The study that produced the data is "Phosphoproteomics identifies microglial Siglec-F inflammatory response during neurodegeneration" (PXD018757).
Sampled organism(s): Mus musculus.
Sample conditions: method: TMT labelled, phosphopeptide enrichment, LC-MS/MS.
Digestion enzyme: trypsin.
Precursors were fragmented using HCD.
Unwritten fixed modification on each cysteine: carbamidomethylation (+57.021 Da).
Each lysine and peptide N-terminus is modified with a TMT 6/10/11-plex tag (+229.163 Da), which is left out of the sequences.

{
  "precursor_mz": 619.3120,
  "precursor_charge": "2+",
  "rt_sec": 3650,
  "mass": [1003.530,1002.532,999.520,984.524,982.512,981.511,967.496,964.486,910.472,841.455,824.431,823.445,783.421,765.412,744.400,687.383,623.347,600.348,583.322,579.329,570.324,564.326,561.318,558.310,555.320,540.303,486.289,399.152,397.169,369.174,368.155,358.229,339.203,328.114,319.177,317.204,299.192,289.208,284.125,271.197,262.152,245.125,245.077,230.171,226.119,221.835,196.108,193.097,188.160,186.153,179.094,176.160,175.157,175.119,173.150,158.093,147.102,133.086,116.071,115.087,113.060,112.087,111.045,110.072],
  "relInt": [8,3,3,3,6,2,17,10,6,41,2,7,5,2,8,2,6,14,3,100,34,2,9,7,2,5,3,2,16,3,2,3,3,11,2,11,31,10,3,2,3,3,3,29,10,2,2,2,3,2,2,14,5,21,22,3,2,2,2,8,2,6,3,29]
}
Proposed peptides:
  S[+79.9663]PGSPQLSR: 99%
Chemical formula: C46[13C]4H86N14[15N]O19P
Theoretical neutral mass: 1236.6067 Da
Explained intensity: 35%
Backbone bonds with an ion: 6 of 8
From protein: Synapsin-3 (Syn3, Q8JZP2)
Neutral mass: 1236.609 Da
Identified fragments: 175.119 y1+, 262.152 y2+, 600.348 y5+, 687.383 y6+, 744.400 y7+, 841.455 y8+, 397.169 b1+, 158.093 y1-NH3+, 245.125 y2-NH3+, 583.322 y5-NH3+, 823.445 y8-H2O+, 824.431 y8-NH3+, 540.303 b4-H3PO4+, 765.412 b6-H3PO4+, 369.174 a1+, 570.324 parent-H3PO4++, 339.203 internal PQL, 112.087 imm R-NH3, 230.171 tag ion